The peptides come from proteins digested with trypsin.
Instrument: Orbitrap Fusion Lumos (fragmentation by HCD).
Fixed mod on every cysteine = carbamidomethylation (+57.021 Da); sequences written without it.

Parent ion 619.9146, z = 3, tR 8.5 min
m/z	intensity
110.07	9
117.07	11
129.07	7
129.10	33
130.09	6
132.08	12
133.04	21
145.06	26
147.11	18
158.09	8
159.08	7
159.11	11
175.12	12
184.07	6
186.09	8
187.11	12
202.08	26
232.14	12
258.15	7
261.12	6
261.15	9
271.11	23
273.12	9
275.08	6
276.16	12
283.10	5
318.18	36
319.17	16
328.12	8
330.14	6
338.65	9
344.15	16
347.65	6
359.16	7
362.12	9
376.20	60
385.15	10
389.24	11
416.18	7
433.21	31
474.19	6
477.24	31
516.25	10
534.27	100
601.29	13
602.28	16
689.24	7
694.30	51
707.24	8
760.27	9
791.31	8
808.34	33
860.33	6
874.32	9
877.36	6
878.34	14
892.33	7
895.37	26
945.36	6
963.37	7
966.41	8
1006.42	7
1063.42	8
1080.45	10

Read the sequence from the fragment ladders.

The precursor's neutral mass is 1856.722 Da, given m/z 619.9146 and charge 3+.

Stepping through the y ions from the C-terminus, beginning from water plus a proton (19.018):
y1 175.12: +156.10 = R
y2 232.14: +57.02 = G
y3 319.17: +87.03 = S
y4 376.20: +57.03 = G
y5 477.24: +101.04 = T
y6 534.27: +57.03 = G
y7 694.30: +160.03 = C(+57.02)
y8 808.34: +114.04 = N
y9 895.37: +87.03 = S
y10 966.41: +71.04 = A
y? 1080.45: +114.04 = a gap consistent with N, or G + G
Mass difference, last y ion to MH+: 777.28 = a gap that this step does not resolve

b-ion ladder, read starting at the N-terminus, from a single proton (1.007):
b2 145.06: +144.05 = a mass that would fit G + S
b3 202.08: +57.02 = G
b? 707.24: +505.16 = a gap that this step does not resolve
b? 892.33: +185.09 = a mass that would fit A + N, or G + Q
b? 963.37: +71.04 = A

Given the precursor mass, the b ion at 707.24 and the y ion at 1080.45 break bonds that are 71.05 apart: A

Putting the steps together: (144.05 Da)G(505.16 Da)A(114.04 Da)ASNCGTGSGR. This is not a full sequence.

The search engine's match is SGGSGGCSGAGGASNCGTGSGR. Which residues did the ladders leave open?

SG weighs 144.053, for the gap of 144.05.
SGGC(+57.02)SG weighs 505.159, for the gap of 505.16.
GG weighs 114.043, for the gap of 114.04.
Total: 1856.713 Da calculated, 1856.722 Da from the precursor.

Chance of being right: 99%
Labelled peaks: {"a2": 117.07, "int. GA": 129.07, "imm. C(cam)": 133.04, "b2": 145.06, "y1-NH3": 158.09, "int. AS": 159.08, "y1": 175.12, "b3-H2O": 184.07, "int. GAG": 186.09, "b3": 202.08, "y2": 232.14, "b4-H2O": 271.11, "int. ASN": 273.12, "int. NC": 275.08, "y3": 319.17, "b5-H2O": 328.12, "int. GASN": 330.14, "y7-H2O^2": 338.65, "y7^2": 347.65, "int. SNC": 362.12, "y4": 376.20, "b6-H2O": 385.15, "y5": 477.24, "y6-H2O": 516.25, "y6": 534.27, "b9-H2O": 689.24, "y7": 694.30, "b9": 707.24, "b10-H2O": 760.27, "y8-NH3": 791.31, "y8": 808.34, "b12-H2O": 874.32, "y9-H2O": 877.36, "y9-NH3": 878.34, "b12": 892.33, "y9": 895.37, "b13-H2O": 945.36, "b13": 963.37, "y10": 966.41, "y11-NH3": 1006.42, "y12-NH3": 1063.42, "y12": 1080.45}